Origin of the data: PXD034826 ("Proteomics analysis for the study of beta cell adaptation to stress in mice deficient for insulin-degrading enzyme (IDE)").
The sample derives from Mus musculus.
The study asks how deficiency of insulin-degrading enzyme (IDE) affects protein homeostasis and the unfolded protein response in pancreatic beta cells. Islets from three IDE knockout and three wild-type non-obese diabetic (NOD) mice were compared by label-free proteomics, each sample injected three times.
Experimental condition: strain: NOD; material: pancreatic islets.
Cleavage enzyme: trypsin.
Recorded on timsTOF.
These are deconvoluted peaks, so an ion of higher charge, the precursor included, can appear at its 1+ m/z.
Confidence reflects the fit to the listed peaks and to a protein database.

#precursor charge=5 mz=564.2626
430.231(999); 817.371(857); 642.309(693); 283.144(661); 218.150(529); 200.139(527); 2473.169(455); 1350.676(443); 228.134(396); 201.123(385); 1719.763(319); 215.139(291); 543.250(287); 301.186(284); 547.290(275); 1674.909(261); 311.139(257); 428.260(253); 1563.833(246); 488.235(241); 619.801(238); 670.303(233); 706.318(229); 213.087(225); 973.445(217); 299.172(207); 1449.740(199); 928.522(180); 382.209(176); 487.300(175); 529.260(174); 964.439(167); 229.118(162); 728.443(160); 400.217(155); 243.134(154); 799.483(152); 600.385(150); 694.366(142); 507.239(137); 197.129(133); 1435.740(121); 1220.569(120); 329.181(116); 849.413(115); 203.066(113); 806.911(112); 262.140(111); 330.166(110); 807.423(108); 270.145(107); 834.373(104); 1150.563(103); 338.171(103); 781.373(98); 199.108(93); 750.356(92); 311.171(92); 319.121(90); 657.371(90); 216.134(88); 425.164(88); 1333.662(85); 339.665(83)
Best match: IDDPTDSKPEDWDKPEH(cam)IPDPDAK
Match confidence: long shot
Alternative assignments: IDDPTDSKPEDWD(cam)KPEHIPDPDAK (long shot); IDDPTDSKPED(cam)WDKPEHIPDPDAK (long shot); IDDPTDSKPEDWDK(cam)PEHIPDPDAK (long shot)
Localization is not certain.
Neutral mass: 2816.277 Da
Peak assignments (first sequence):
ion	m/z
y4	430.231
y6	642.309
y2	218.150
y2-H2O	200.139
a2	201.123
y16++	973.445
int PTDSK	529.260
y16-H2O++	964.439
b2	229.118
int PDPD	425.164